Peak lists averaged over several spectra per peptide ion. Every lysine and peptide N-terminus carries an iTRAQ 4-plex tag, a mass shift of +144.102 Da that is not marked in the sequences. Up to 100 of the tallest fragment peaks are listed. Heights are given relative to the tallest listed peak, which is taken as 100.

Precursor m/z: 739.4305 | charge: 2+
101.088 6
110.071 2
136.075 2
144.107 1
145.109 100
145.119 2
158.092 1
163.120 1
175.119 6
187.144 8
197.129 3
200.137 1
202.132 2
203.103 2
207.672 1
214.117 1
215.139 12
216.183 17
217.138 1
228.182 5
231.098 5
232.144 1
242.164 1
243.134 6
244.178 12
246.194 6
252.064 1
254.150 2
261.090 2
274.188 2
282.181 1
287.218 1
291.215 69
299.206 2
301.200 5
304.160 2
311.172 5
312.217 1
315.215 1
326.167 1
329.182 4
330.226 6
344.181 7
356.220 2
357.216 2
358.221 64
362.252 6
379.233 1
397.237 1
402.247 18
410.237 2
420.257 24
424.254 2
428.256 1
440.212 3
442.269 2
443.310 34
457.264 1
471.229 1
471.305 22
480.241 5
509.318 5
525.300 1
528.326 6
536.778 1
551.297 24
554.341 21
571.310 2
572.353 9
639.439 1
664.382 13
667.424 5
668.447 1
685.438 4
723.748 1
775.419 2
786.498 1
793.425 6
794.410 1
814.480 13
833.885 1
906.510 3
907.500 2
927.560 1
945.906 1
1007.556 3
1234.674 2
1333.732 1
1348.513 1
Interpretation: VGGITLEIMEK, probability 0.99
Modified residues: only the fixed ones | Theoretical neutral mass: 1476.8465 Da
Identified fragments:
y1 291.215
y2 420.257
y3 551.297
y4 664.382
y5 793.425
y6 906.510
y7 1007.556
y10 1234.674
b1 244.178
b2 301.200
b3 358.221
b4 471.305
b5 572.353
b6 685.438
b7 814.480
b8 927.560
y1-NH3 274.188
y2-H2O 402.247
y5-H2O 775.419
b5-H2O 554.341
b6-H2O 667.424
a1 216.183
a3 330.226
a4 443.310
internal IT-CO 187.144
internal IT-H2O 197.129
internal IT 215.139
internal LE 243.134
internal ME 261.090
internal TLE-H2O 326.167
internal GGIT 329.182
internal TLE 344.181
internal LEI 356.220
internal ITLE 457.264
intact tag 145.109
y6 isotope 907.500

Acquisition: The sample under study is from Arabidopsis thaliana. Fragmentation by HCD.